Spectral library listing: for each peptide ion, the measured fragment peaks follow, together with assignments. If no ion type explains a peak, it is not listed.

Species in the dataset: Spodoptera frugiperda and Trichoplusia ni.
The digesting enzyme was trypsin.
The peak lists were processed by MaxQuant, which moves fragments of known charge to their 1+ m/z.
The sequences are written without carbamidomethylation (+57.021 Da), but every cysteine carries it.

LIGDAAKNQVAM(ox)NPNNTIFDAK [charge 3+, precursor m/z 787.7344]
120.081	19.4 = imm F
129.102	47.7 = y1-H2O
130.086	12.2 = y1-NH3
147.113	23.1 = y1
187.144	12.1 = internal-TI-CO
199.180	100.0 = a2
200.139	8.1 = y2-H2O
201.123	5.7 = y2-NH3
212.103	10.0 = internal-NP
215.139	10.3 = internal-TI
218.150	28.0 = y2
219.079	4.5 = internal-AM(ox)
227.175	22.0 = b2
243.109	7.0 = internal-NQ
244.093	10.8 = internal-GDA
315.130	5.7 = internal-GDAA
326.144	5.4 = internal-NPN
333.177	7.9 = y3
456.246	15.0 = b9^2
480.244	23.5 = y4
593.335	5.5 = y5
694.383	6.5 = y6
808.417	9.1 = y7
911.483	7.8 = b9
922.455	5.6 = y8
1002.479	8.3 = y9-NH3
1019.514	39.2 = y9
1116.517	7.9 = y10-NH3
1133.551	8.3 = y10
1351.635	4.7 = y12
Assignment confidence: 0.99